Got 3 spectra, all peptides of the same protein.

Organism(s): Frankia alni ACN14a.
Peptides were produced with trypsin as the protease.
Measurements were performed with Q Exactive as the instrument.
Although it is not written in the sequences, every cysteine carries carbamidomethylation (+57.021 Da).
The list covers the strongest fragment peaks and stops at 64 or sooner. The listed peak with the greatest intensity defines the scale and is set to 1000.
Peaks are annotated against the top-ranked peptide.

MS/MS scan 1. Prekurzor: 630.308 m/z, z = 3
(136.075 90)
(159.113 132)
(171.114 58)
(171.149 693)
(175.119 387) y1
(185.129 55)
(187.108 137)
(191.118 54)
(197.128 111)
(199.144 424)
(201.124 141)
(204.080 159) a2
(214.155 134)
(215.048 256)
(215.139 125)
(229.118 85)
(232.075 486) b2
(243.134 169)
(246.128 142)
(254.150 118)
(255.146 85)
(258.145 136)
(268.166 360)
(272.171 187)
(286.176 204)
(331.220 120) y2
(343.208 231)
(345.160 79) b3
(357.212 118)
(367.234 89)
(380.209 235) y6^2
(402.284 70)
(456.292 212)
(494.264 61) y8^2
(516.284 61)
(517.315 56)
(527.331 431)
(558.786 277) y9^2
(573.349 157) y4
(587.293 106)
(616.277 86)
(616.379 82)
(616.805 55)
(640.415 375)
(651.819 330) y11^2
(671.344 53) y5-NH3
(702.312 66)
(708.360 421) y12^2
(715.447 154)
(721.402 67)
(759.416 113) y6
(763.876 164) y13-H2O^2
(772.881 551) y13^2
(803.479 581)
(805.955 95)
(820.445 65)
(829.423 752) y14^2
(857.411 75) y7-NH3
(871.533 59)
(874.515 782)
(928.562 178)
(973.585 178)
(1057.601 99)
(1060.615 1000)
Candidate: ACLELADELDADLERR
Assignment confidence: confident, 99%
Another precursor seems to contribute: QIAFNSGLEGGVVVDKVR (3+), giving y3 = 402.284, y5 = 616.379, y6 = 715.447, y8 = 871.533, y9 = 928.562, y10 = 1057.601

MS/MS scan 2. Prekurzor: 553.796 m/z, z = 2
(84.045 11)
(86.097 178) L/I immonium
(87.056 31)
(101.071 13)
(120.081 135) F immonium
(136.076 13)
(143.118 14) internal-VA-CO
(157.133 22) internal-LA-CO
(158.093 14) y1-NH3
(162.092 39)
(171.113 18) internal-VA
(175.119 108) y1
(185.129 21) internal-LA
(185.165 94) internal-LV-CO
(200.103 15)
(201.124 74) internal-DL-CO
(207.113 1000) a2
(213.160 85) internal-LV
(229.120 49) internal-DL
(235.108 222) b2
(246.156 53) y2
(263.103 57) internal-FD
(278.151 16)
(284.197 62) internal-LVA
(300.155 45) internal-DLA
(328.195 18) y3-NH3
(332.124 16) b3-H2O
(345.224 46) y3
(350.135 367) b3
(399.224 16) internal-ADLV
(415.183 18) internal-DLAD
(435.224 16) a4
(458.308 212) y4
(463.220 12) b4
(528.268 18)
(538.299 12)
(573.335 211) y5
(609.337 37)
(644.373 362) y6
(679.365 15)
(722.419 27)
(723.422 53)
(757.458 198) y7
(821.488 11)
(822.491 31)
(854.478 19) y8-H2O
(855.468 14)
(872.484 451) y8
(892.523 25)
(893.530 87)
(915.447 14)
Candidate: SFDLADLVAR
Assignment confidence: confident, 99%

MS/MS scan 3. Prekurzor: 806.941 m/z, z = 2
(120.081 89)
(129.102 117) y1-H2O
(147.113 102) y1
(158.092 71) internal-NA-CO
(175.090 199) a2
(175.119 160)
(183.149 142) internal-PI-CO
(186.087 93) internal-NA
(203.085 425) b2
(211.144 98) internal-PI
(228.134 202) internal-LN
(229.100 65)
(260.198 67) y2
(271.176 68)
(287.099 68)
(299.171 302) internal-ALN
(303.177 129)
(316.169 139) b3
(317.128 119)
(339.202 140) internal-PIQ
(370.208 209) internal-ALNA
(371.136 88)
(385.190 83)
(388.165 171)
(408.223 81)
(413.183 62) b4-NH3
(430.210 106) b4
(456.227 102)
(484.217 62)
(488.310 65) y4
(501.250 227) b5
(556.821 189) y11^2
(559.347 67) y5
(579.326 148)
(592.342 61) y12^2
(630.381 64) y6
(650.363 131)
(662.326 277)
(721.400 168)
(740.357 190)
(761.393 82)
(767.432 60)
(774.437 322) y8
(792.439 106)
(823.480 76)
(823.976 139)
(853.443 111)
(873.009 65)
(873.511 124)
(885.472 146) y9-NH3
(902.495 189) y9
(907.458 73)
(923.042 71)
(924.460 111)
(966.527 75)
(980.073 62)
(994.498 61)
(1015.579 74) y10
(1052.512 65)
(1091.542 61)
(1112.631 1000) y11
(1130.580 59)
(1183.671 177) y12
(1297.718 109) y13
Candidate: MALNAPIQGSAADIIK
Assignment confidence: confident, 99%

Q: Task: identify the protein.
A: DNA polymerase I (polA, Q0RGY0).

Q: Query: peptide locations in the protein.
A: SFDLADLVAR (415-424), ACLELADELDADLERR (460-475), MALNAPIQGSAADIIK (797-812).

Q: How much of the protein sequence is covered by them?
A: Sequence coverage is 5% (42 of 884 residues).